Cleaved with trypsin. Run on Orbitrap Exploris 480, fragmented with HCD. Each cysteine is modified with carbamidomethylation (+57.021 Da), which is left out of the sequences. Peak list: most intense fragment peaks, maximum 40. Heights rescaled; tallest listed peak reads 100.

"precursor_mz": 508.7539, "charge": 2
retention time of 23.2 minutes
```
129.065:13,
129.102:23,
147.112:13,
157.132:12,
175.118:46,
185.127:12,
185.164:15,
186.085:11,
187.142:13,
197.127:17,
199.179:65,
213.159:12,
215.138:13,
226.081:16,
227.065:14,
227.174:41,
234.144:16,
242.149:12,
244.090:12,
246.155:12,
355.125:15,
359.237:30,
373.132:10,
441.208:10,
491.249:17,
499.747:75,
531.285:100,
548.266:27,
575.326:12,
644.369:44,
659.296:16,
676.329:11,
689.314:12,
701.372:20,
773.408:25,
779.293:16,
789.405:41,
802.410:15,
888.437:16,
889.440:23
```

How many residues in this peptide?
It contains 9 residues.

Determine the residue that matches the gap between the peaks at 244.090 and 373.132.
The spacing of 129.042 matches glutamate (E), whose residue mass is 129.043.

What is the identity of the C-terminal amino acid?
Arginine, i.e. R.

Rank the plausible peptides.
QDEIGDLAR
Confidence: 99%

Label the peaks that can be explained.
157.132  internal-LA-28
175.118  y1
185.127  internal-LA
226.081  b2-18
227.065  b2-17
244.090  b2
246.155  y2
355.125  b3-18
359.237  y3
373.132  b3
499.747  precursor-18^2
531.285  y5
644.369  y6
773.408  y7
888.437  y8

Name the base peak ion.
m/z: 531.285 | Ion: y5 | Description: the last 5 residues (GDLAR), charge 1+

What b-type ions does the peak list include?
b2 and b3.